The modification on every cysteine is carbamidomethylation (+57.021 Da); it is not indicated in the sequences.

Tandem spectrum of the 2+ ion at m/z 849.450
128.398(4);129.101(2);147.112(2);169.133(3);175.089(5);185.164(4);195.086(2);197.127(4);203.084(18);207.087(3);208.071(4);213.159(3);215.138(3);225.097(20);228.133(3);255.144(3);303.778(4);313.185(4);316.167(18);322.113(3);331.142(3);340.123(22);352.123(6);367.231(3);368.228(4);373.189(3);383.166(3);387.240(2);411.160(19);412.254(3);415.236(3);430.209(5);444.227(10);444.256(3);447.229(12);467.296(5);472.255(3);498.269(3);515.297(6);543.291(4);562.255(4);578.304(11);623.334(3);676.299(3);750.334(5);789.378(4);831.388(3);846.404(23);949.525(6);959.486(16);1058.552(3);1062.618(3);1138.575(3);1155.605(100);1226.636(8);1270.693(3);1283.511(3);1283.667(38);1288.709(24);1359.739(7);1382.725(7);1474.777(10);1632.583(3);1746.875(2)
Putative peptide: AMLVGAPVIGLNDSGGAR (99%)
Mods: none
Elemental formula: C72H124N22O23S
Intensity explained: 59%
Labelled peaks: 169.133 is int(PV-CO), 175.089 is a2, 185.164 is int(LV-CO), 197.127 is int(PV), 203.084 is b2, 213.159 is int(LV), 228.133 is int(LN), 316.167 is b3, 367.231 is int(PVIG), 387.240 is a4, 415.236 is b4, 447.229 is y5, 472.255 is b5, 515.297 is a6, 543.291 is b6, 562.255 is y6, 578.304 is y12^2+, 676.299 is y7, 789.378 is y8, 846.404 is y9, 959.486 is y10, 1058.552 is y11, 1138.575 is y12-NH3, 1155.605 is y12, 1226.636 is y13, 1283.667 is y14, 1382.725 is y15

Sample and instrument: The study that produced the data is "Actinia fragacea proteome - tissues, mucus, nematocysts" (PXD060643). The sample under study is from Actinia fragacea. Enzyme: trypsin. Fragmentation was carried out by HCD, with Q Exactive HF as the instrument.